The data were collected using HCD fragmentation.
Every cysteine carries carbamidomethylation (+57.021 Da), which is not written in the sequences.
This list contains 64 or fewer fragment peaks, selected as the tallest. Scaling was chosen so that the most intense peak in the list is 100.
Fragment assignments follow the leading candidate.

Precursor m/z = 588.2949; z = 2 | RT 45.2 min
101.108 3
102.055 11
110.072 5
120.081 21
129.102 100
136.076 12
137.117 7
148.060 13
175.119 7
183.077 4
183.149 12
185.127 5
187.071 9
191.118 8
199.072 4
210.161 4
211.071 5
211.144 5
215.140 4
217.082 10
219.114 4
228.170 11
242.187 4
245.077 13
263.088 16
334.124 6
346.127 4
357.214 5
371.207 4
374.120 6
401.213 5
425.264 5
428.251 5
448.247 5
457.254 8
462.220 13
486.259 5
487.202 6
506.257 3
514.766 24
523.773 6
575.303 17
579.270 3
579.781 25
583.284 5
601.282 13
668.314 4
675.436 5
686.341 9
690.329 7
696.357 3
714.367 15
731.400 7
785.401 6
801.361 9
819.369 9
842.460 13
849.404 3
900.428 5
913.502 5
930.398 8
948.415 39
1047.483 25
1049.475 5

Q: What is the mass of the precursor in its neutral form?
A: 1174.575 Da, which is the difference m/z − 1.00728 multiplied by 2.

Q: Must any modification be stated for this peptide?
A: Negative.

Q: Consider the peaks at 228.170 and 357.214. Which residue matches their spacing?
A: Subtraction gives 129.044, which matches the residue mass of glutamate (E) (129.043).

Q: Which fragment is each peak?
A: y1 +E = 148.060, y2 +D = 263.088, y3 +A = 334.124, y4 +K = 462.220, y5 +L = 575.303, y6 +D = 690.329, y7 +E = 819.369, y8 +E = 948.415, y9 +V = 1047.483, b2 +KV = 228.170, b3 +E = 357.214, b4 +E = 486.259, b5 +D = 601.282, b6 +L = 714.367, b7 +K = 842.460, b8 +A = 913.502, b8++ = 457.254, b9++ +D = 514.766, y2-H2O = 245.077, y7-H2O = 801.361, y8-H2O = 930.398, b2-H2O = 210.161, b2-NH3 = 211.144, b6-H2O = 696.357, b8-H2O++ = 448.247, b9-NH3++ = 506.257, a1 = 101.108, prec-NH3++ = 579.781, int. AD = 187.071, int. LK = 242.187, int. EED = 374.120, int. DLKA = 428.251, int. EEDL = 487.202, immonium E = 102.055

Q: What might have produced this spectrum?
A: KVEEDLKADE [confident, 99%]